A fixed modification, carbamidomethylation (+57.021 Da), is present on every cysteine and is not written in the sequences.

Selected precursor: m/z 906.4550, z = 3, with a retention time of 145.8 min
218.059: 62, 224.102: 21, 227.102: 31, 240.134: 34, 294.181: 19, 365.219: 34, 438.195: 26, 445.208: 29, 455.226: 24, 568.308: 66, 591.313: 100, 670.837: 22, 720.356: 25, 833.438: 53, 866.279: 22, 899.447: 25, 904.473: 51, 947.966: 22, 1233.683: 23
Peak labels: 294.181 is y2 +FK | 365.219 is y3 +A | 591.313 is y5 +PE | 720.356 is y6 +E | 833.438 is y7 +L | 904.473 is y8 +A | 218.059 is b2 +GC | 227.102 is internal EP | 445.208 is internal PEAF | 455.226 is internal PGSVN | 568.308 is internal PGSVNI
Leading candidate: GCIPGSVNIPVDSVEAAFALEPEAFK (probable, 90%)
Modified residues: only the fixed ones; Formula: C122H189N29O39S; Monoisotopic mass: 2716.3418 Da; Intensity explained: 72%; Species: Sparus aurata; Measured neutral mass: 2716.343 Da; Residues the ladder does not order: G1-C2, I3-F18, P22-E23, F25-K26

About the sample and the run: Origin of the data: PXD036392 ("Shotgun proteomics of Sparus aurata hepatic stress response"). Organism(s): Sparus aurata. The sample: material: liver; trial: net handling; time: 45 days. Protein cleavage by trypsin. What were the spectra measured on? Q Exactive.